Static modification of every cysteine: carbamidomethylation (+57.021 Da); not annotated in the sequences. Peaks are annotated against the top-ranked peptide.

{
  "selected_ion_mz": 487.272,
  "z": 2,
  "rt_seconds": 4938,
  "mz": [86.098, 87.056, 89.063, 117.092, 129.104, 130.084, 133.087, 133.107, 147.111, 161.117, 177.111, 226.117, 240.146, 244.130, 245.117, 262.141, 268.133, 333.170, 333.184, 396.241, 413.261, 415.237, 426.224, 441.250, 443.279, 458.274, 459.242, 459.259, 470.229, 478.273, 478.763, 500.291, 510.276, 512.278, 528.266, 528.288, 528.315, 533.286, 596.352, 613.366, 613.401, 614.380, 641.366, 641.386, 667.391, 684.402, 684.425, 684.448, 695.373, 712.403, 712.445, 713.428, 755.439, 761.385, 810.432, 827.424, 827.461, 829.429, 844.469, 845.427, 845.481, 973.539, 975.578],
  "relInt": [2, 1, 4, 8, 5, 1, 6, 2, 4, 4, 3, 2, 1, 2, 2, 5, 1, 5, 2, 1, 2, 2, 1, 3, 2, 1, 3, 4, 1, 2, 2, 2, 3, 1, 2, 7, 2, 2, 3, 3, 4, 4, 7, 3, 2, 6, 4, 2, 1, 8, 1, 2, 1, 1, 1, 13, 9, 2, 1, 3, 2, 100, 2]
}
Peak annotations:
m/z 86.098: imm L/I
m/z 130.084: y1-NH3
m/z 147.111: y1
m/z 244.130: y2-H2O
m/z 245.117: y2-NH3
m/z 262.141: y2
m/z 268.133: b2-NH3
m/z 333.184: y3
m/z 413.261: a4
m/z 441.250: b4
m/z 478.273: precursor-H2O²⁺
m/z 478.763: precursor-NH3²⁺
m/z 500.291: a5
m/z 510.276: b5-H2O
m/z 528.288: b5
m/z 533.286: y5
m/z 641.366: b6
m/z 695.373: b7-NH3
m/z 712.403: b7
m/z 827.424: b8
m/z 973.539: precursor
Candidate: RQGVSIADK (99%)
Modifications: none | Calculated monoisotopic mass: 972.5352 Da | Explained intensity: 59% | Bonds covered: 5 of 8 | Source protein: Bifunctional DNA-directed RNA polymerase subunit beta-beta' (rpoBC, O25806) | Protein positions: 2753-2761 | Measured neutral mass: 972.529 Da | Order not shown by the fragments: R1-V4

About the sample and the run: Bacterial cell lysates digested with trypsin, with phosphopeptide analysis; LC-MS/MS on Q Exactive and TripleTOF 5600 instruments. Conditions of this sample: organism: Helicobacter pylori. Digestion was done with trypsin.